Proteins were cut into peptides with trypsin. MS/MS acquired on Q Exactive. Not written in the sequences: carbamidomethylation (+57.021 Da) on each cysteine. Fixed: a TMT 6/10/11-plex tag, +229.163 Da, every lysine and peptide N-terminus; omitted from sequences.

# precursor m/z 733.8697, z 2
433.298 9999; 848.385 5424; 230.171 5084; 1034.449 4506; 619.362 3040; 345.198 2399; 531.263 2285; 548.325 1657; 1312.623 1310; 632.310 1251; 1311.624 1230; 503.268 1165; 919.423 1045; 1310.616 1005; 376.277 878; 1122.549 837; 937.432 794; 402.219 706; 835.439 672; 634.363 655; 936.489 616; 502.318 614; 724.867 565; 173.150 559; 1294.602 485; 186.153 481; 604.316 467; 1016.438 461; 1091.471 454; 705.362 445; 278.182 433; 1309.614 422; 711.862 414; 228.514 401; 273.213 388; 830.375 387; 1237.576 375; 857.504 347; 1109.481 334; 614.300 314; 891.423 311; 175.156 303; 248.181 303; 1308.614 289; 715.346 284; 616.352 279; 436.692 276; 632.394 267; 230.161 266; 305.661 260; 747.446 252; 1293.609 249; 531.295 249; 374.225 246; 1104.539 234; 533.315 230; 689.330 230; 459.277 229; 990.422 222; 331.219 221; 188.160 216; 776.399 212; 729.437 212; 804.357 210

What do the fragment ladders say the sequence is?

At charge 2+, a precursor m/z of 733.8697 gives a neutral mass of 1465.725 Da.

Reading from the C-terminal end, the y series starts at water plus a proton (19.018):
y1 376.277: +357.259 = K(+229.16)
y2 433.298: +57.021 = G
y3 548.325: +115.027 = maybe D
y4 619.362: +71.037 = A
y6 835.439: +216.077 = a mass that would fit D + T, or E + S
y7 936.489: +101.050 = T
y ion 1122.549: +186.060 = a mass that would fit W, or A + D, or E + G
Last y ion to whole peptide (MH+): 344.18 = D with the terminal +229.16

b ladder, read from the N-terminal end, beginning with a proton (1.007):
b1 345.198: +344.191 = D with the terminal +229.16
b2 402.219: +57.021 = G
b3 531.263: +129.044 = E
b4 632.310: +101.047 = T
b6 848.385: +216.075 = a mass that would fit D + T, or E + S
b7 919.423: +71.038 = A
b8 1034.449: +115.026 = maybe D
b9 1091.471: +57.022 = G
What remains between the final b ion and the whole peptide (MH+, less water)? 357.25 = K(+229.16)

That gives DGET(216.075 Da)A(115.026 Da)GK; these steps do not settle the rest.

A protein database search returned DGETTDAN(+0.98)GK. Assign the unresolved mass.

TD accounts for the 216.075 gap (calc. 216.075).
N(+0.98) accounts for the 115.026 gap (calc. 115.027).
Its calculated mass is 1465.730 Da, and the precursor gives 1465.725.

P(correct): 99%
Identified fragments:
cleaved tag: 230.17
b1: 345.20
a2: 374.23
y1: 376.28
b2: 402.22
y2: 433.30
a3: 503.27
b3: 531.26
y3-NH3: 531.30
y3: 548.33
a4: 604.32
b4-H2O: 614.30
y4: 619.36
b4: 632.31
b5-H2O: 715.35
p-H2O(2+): 724.87
b6-H2O: 830.38
y6: 835.44
b6: 848.39
a7: 891.42
b7: 919.42
y7: 936.49
b8-H2O: 1016.44
b8: 1034.45
b9: 1091.47
y9-H2O: 1104.54
y9: 1122.55